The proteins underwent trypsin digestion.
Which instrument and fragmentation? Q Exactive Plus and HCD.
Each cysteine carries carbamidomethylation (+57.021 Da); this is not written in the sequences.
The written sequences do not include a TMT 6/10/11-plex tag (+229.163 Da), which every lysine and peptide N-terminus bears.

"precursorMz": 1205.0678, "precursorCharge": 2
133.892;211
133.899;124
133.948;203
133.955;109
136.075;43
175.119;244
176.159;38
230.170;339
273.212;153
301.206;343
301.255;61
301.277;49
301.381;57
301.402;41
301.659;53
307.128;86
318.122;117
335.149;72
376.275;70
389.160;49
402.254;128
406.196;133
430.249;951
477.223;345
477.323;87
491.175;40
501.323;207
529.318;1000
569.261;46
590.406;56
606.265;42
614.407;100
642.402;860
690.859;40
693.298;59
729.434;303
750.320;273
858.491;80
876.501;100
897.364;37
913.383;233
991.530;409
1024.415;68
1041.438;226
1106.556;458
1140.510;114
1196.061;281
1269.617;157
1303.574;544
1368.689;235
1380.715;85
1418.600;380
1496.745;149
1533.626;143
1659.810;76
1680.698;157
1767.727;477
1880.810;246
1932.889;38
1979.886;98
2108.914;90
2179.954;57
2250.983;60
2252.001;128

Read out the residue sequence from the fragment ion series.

Precursor at m/z 1205.0678 and 2+, hence neutral mass 2408.121 Da.

Stepping through the y ions from the C-terminus, beginning from water plus a proton (19.018):
y1 175.119: +156.101 = R
y2 335.149: +160.030 = C(+57.02)
y4 477.223: +142.074 = maybe A + A
y5 606.265: +129.042 = E
y6 693.298: +87.033 = S
y7 750.320: +57.022 = G
y8 913.383: +163.063 = Y
y9 1041.438: +128.055 = Q
y10 1140.510: +99.072 = V
y11 1303.574: +163.064 = Y
y12 1418.600: +115.026 = D
y13 1533.626: +115.026 = D
y14 1680.698: +147.072 = F
y15 1767.727: +87.029 = S
y16 1880.810: +113.083 = L/I
y17 1979.886: +99.076 = V
y18 2108.914: +129.028 = E
Delta mass, final y ion to intact peptide (MH+): 300.21 = A with the terminal +229.16

b series, read from the N-terminus, starting from a proton (1.007):
b1 301.206: +300.199 = A with the terminal +229.16
b2 430.249: +129.043 = E
b3 529.318: +99.069 = V
b4 642.402: +113.084 = L/I
b5 729.434: +87.032 = S
b6 876.501: +147.067 = F
b7 991.530: +115.029 = D
b8 1106.556: +115.026 = D
b9 1269.617: +163.061 = Y
b10 1368.689: +99.072 = V
b11 1496.745: +128.056 = Q
b12 1659.810: +163.065 = Y
b 1932.889: +273.079 = an unassigned stretch

Result: AEVLSFDDYVQYGSE[142.074]CR, incomplete where a mass is shown. I and L are not distinguished.

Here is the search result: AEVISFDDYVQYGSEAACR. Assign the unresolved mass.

The gap of 142.074 is AA, calculated 142.074.
Calculated mass 2408.116 Da; observed 2408.121 Da.

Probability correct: 0.99
Annotation: 175.12 -> y1 +R; 335.15 -> y2 +C; 477.22 -> y4 +AA; 606.27 -> y5 +E; 693.30 -> y6 +S; 750.32 -> y7 +G; 913.38 -> y8 +Y; 1041.44 -> y9 +Q; 1140.51 -> y10 +V; 1303.57 -> y11 +Y; 1418.60 -> y12 +D; 1533.63 -> y13 +D; 1680.70 -> y14 +F; 1767.73 -> y15 +S; 1880.81 -> y16 +I; 1979.89 -> y17 +V; 2108.91 -> y18 +E; 301.21 -> b1 +A; 430.25 -> b2 +E; 529.32 -> b3 +V; 642.40 -> b4 +I; 729.43 -> b5 +S; 876.50 -> b6 +F; 991.53 -> b7 +D; 1106.56 -> b8 +D; 1269.62 -> b9 +Y; 1368.69 -> b10 +V; 1496.75 -> b11 +Q; 1659.81 -> b12 +Y; 1932.89 -> b15 +GSE; 318.12 -> y2-NH3; 389.16 -> y3-NH3; 1024.42 -> y9-NH3; 858.49 -> b6-H2O; 273.21 -> a1; 402.25 -> a2; 501.32 -> a3; 614.41 -> a4; 1196.06 -> p-H2O^2; 136.08 -> imm(Y); 230.17 -> cleaved tag